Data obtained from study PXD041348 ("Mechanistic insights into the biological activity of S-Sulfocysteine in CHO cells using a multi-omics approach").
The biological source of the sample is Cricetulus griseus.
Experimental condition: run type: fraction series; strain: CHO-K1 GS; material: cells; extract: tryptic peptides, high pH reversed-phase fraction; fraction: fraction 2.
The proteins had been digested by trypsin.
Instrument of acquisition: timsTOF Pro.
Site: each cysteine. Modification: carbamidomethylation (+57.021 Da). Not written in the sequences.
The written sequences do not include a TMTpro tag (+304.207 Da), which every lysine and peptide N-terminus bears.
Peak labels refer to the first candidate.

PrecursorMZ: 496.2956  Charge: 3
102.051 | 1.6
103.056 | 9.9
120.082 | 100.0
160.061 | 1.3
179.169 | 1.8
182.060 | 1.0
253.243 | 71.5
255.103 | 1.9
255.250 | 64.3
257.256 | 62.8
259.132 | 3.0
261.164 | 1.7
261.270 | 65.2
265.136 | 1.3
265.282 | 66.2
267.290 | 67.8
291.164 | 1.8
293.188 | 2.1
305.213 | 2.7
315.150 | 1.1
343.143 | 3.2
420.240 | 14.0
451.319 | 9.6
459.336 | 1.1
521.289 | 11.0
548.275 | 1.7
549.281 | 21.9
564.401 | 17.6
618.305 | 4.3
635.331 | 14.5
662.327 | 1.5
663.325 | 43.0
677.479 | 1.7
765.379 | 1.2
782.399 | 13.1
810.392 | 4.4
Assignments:
| m/z | ion |
|---|---|
| 451.319 | y1+ +K |
| 564.401 | y2+ +L |
| 677.479 | y3+ +I |
| 420.240 | b1+ +D |
| 549.281 | b2+ +E |
| 663.325 | b3+ +N |
| 810.392 | b4+ +F |
| 521.289 | a2+ |
| 635.331 | a3+ |
| 782.399 | a4+ |
| 120.082 | imm(F) |
| 305.213 | tag ion |
Best candidate: DENFILK [firm]
Mods: only the fixed ones | Chemical formula: C56[13C]14H113N11[15N]4O19 | Calculated mass: 1485.8688 Da | Precursor error: -2.6 ppm | Explained intensity: 37% | Backbone bonds with an ion: 6 of 6 | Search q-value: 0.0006 | Residues whose order the peaks leave open: none